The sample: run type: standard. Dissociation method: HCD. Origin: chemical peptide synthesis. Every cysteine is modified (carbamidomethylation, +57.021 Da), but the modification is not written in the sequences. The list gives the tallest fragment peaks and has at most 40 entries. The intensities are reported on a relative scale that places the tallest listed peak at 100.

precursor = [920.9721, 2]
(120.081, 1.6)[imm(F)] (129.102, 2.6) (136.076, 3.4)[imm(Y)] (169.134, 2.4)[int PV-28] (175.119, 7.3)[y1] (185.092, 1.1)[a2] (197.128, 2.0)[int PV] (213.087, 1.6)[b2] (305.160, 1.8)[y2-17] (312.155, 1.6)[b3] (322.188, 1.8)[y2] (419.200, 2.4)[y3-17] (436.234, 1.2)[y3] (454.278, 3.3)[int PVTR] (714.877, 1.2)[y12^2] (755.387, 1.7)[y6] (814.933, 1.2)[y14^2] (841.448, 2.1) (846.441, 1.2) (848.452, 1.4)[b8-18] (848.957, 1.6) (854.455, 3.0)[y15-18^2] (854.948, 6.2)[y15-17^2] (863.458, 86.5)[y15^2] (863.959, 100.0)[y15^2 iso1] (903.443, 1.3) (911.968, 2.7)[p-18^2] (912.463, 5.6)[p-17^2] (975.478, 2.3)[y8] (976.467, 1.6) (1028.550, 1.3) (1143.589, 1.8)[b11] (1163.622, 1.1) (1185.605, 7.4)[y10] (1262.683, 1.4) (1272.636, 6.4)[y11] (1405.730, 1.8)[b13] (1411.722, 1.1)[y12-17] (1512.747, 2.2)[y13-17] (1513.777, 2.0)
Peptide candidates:
1. DPVTRSPLGYGYVNFR: 99%
Formula: C84H125N23O24
Precursor error: +1.6 ppm
Intensity explained: 94%
Cleavages seen: 12 of 15
Order not fixed by the main ion series: P7-L8, G9-Y10, Y12-V13